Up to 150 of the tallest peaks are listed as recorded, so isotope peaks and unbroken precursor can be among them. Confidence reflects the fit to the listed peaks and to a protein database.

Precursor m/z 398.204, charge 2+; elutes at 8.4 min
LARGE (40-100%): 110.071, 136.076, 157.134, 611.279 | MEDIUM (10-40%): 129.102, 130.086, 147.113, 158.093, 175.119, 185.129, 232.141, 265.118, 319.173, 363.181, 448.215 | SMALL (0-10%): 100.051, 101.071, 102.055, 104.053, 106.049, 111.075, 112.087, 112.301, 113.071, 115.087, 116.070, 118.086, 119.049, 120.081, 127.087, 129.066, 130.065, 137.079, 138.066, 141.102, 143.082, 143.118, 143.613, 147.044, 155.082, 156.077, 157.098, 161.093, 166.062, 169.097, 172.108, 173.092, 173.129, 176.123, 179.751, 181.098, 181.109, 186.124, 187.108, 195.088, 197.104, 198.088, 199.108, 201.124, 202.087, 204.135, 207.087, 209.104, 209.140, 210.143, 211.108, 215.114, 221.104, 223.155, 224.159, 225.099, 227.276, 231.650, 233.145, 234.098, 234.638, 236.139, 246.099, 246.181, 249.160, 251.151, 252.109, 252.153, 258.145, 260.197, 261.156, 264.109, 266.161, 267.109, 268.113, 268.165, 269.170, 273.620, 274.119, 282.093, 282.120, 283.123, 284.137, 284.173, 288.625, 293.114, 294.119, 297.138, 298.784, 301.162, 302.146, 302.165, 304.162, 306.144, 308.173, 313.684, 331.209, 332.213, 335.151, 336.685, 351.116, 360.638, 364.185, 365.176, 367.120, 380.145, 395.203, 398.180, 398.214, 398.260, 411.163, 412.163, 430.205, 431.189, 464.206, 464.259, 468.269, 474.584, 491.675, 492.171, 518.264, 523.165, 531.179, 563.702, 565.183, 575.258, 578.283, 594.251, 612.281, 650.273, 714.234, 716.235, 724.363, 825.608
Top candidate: ALYESGR
How sure: confident, 99%
Other contenders: none close
Chemical formula: C34H54N10O12
Theoretical neutral mass: 794.3923 Da
Share of listed intensity explained: 52%
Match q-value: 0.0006
Order not shown by the fragments: none
Explained peaks: 175.119 y1+, 232.141 y2+, 319.173 y3+, 448.215 y4+, 611.279 y5+, 306.144 y5++, 724.363 y6+, 185.129 b2+, 158.093 y1-NH3+, 215.114 y2-NH3+, 301.162 y3-H2O+, 302.146 y3-NH3+, 430.205 y4-H2O+, 431.189 y4-NH3+, 594.251 y5-NH3+, 297.138 y5-H2O++, 157.134 a2+, 265.118 YE-CO internal, 293.114 YE internal, 380.145 YES internal, 102.055 immonium E, 112.087 immonium R-NH3, 136.076 immonium Y, 137.079 immonium Y 13C, 176.123 y1+ 13C, 233.145 y2+ 13C, 294.119 YE internal 13C, 302.165 y3-H2O+ 13C, 612.281 y5+ 13C

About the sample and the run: Protein cleavage by trypsin. Fragmentation technique: HCD.